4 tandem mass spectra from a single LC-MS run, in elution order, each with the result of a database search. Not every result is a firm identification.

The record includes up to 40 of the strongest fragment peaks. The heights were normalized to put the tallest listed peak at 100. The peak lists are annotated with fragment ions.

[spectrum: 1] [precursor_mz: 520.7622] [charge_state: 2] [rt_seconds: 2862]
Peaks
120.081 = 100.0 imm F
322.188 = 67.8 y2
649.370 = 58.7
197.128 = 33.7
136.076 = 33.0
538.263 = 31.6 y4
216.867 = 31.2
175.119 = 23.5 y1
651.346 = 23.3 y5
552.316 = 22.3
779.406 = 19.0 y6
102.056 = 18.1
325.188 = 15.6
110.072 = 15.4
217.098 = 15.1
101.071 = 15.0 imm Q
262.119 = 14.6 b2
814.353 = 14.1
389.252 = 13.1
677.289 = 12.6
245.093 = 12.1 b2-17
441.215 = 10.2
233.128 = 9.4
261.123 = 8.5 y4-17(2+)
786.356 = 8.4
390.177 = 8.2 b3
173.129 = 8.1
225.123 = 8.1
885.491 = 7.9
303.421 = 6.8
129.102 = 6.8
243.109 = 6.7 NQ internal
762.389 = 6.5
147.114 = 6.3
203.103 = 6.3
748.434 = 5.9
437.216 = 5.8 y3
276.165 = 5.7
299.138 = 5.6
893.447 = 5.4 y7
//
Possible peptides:
- FNQLTDFR (75%)
- something else (25%)

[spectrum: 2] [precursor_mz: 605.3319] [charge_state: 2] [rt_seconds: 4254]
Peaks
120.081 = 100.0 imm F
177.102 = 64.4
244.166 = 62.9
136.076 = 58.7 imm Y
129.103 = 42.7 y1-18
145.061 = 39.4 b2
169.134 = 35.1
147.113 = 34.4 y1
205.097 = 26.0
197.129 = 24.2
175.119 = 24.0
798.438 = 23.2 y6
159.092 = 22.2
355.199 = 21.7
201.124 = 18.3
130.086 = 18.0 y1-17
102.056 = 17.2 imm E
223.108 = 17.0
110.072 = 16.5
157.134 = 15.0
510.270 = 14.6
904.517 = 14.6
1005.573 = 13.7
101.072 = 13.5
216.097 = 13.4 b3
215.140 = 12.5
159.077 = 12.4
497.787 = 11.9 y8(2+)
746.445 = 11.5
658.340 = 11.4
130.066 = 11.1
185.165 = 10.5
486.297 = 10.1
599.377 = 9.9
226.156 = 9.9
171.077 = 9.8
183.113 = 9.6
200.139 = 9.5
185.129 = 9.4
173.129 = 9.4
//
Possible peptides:
- SGAPVYLFEVK (90%)
Mass error: +4.2 ppm
Order not shown by the fragments: S1-G2, P4-V5, Y6-V10

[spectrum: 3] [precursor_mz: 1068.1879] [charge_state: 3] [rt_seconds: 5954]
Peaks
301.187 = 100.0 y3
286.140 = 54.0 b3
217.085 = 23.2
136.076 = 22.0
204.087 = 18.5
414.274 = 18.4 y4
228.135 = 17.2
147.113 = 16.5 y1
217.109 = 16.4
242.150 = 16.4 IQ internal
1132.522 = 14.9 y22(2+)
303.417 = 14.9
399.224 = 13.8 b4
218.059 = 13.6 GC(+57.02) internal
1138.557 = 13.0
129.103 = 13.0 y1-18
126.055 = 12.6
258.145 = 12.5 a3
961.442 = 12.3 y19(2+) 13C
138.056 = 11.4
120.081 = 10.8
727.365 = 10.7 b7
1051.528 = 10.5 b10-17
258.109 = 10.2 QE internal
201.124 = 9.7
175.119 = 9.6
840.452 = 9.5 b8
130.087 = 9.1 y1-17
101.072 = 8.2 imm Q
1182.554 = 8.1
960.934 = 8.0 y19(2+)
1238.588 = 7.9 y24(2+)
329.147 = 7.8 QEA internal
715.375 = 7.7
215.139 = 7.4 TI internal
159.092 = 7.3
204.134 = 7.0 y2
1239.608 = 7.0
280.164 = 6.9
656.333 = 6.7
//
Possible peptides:
- EGVIQEALVETIGC(+57.02)SGM(+15.99)THSAAM(+15.99)AAEILPGK (90%)
Mass error: +2.0 ppm
Order not shown by the fragments: E1-V3, Q5-A7, E10-I12, G13-I27

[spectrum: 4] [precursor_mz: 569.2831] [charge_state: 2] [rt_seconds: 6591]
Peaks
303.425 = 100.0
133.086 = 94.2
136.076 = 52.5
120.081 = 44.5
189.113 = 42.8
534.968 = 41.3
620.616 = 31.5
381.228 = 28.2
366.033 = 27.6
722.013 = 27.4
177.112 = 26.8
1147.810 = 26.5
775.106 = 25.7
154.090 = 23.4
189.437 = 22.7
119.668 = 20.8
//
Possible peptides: unassigned

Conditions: Protein digestion was performed with trypsin. Fragment ions were generated by HCD.